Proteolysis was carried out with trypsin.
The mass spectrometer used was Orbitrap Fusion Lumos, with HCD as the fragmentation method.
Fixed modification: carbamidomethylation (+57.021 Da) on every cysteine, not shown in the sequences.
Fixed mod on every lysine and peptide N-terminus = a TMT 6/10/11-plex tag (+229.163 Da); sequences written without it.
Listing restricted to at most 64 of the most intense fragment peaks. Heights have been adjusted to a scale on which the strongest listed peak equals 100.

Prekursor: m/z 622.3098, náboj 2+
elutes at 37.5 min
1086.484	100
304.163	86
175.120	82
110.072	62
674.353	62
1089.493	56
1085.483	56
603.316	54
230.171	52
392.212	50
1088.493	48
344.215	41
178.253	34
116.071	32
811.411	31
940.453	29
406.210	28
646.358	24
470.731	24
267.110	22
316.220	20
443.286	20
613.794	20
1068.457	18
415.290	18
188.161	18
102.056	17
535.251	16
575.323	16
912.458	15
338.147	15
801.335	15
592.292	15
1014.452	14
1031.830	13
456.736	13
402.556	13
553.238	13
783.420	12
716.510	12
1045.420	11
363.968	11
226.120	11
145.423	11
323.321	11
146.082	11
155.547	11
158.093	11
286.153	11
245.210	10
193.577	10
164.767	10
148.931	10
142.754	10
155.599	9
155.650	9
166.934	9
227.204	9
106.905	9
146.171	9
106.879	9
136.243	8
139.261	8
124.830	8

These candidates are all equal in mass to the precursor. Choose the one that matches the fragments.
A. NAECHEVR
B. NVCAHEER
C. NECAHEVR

Option B. Looking at matched b and y ions, we get 3 for A, 12 for B and 3 for C.

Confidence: confident
Fragment annotation:
- y1, 175.120
- y2, 304.163
- y6, 801.335
- b1, 344.215
- b2, 443.286
- b3, 603.316
- b4, 674.353
- b5, 811.411
- b5^2, 406.210
- b6, 940.453
- b6^2, 470.731
- b7^2, 535.251
- y1-NH3, 158.093
- y2-H2O, 286.153
- y4-NH3, 553.238
- a1, 316.220
- a2, 415.290
- a3, 575.323
- a4, 646.358
- a5, 783.420
- a6, 912.458
- parent-NH3^2, 613.794
- int. HE, 267.110
- int. AHE, 338.147
- imm E, 102.056
- imm H, 110.072
- cleaved tag, 230.171